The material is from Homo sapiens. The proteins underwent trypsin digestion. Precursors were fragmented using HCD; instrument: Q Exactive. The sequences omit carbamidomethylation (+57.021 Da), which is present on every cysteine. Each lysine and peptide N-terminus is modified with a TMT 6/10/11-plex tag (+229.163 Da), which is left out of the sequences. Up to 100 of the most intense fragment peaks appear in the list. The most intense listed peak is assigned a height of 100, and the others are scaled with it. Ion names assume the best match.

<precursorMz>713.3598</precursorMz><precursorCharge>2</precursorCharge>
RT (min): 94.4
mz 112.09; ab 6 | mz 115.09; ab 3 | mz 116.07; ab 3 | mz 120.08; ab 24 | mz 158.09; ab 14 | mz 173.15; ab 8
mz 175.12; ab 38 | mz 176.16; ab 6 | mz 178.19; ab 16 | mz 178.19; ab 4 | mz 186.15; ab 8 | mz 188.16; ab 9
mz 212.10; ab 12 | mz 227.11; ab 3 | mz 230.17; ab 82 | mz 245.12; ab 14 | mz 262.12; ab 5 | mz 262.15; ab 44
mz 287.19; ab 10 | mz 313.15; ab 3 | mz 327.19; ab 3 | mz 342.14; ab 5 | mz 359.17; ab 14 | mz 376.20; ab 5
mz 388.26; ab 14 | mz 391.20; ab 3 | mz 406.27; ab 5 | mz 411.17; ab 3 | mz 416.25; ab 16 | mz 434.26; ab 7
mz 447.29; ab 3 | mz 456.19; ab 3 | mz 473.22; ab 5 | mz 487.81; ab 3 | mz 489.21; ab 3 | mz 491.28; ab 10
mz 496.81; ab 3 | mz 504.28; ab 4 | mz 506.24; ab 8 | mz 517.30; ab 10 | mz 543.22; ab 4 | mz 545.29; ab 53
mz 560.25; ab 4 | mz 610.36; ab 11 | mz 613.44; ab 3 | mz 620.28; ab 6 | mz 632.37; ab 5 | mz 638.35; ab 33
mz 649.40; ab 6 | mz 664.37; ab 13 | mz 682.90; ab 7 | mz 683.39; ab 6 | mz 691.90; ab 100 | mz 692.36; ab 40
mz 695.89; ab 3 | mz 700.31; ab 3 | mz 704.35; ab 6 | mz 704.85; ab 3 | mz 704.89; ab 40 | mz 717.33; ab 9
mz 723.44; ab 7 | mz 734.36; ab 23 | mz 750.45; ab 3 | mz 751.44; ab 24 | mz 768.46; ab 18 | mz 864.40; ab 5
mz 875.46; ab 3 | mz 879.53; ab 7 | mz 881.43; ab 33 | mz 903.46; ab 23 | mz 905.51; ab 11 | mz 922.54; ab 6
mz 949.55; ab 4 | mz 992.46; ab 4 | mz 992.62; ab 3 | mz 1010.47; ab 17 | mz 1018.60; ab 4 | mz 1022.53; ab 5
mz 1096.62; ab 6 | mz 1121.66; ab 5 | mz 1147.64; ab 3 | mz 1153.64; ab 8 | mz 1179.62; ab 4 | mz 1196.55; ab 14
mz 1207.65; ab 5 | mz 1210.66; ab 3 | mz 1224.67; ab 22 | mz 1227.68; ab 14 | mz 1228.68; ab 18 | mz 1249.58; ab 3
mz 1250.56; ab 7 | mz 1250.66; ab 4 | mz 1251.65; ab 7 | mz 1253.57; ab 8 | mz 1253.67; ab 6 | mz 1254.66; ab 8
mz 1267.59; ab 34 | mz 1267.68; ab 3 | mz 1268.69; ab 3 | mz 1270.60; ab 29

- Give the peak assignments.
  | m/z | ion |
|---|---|
| 175.12 | y1 +R |
| 262.15 | y2 +S |
| 376.20 | y3 +N |
| 734.36 | y6 +PNF |
| 881.43 | y7 +F |
| 1010.47 | y8 +E |
| 416.25 | b1 +W |
| 545.29 | b2 +E |
| 692.36 | b3 +F |
| 903.46 | b5 +PN |
| 158.09 | y1-NH3 |
| 245.12 | y2-NH3 |
| 359.17 | y3-NH3 |
| 506.24 | y4-NH3 |
| 620.28 | y5-NH3 |
| 717.33 | y6-NH3 |
| 864.40 | y7-NH3 |
| 992.46 | y8-H2O |
| 388.26 | a1 |
| 517.30 | a2 |
| 664.37 | a3 |
| 875.46 | a5 |
| 704.35 | prec-H2O^2 |
| 704.85 | prec-NH3^2 |
| 473.22 | int. PNFN |
| 560.25 | int. PNFNS |
| 112.09 | imm R-NH3 |
| 120.08 | imm F |
| 230.17 | tag ion |

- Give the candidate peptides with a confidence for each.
  WEFPNFNSR (high, 99%)

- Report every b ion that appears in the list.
  b1, b2, b3 and b5.

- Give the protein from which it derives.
  FAST kinase domain-containing protein 4 (TBRG4, Q969Z0), residues 566 to 574.

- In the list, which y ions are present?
  y1, y2, y3, y6, y7 and y8.

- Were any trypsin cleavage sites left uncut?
  It has none.